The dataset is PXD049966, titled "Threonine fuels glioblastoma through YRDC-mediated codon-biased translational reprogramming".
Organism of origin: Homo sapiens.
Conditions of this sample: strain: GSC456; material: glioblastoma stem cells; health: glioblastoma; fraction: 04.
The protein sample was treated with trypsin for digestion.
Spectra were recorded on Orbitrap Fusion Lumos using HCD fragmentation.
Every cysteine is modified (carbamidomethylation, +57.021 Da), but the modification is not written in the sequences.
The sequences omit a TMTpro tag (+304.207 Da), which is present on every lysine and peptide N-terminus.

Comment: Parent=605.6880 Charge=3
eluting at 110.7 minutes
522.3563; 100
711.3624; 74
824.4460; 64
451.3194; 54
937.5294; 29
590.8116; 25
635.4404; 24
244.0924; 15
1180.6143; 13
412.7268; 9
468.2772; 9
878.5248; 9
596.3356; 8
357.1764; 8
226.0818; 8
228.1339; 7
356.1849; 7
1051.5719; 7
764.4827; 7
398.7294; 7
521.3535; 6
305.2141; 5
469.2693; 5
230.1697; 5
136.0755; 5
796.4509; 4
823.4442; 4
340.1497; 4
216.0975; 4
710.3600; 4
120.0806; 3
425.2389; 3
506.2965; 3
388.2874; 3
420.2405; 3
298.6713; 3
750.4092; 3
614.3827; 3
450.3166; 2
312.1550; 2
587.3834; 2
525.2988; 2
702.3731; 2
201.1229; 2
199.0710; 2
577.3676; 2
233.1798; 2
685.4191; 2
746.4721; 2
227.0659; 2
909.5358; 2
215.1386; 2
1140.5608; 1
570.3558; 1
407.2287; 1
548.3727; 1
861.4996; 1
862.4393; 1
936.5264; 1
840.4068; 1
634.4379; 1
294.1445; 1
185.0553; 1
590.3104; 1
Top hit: YQDILNEIAK (prob. 0.99)
Mass error: -0.7 ppm
Explained intensity: 75%
Protein: Ras GTPase-activating-like protein IQGAP2 (IQGAP2, Q13576)
Position in protein: 1393-1402
Organism: Homo sapiens
Order not fixed by the main ion series: none
Matched peaks: y1 = 451.3194, y2 = 522.3563, y3 = 635.4404, y4 = 764.4827, y5 = 878.5248, b1 = 468.2772, b2 = 596.3356, b3 = 711.3624, b4 = 824.4460, b5 = 937.5294, b6 = 1051.5719, b7 = 1180.6143, y4-H2O = 746.4721, y5-NH3 = 861.4996, a4 = 796.4509, a5 = 909.5358, int(QD-CO) = 216.0975, int(LN) = 228.1339, int(QD) = 244.0924, int(QDI) = 357.1764, Y immonium = 136.0755, cleaved tag = 305.2141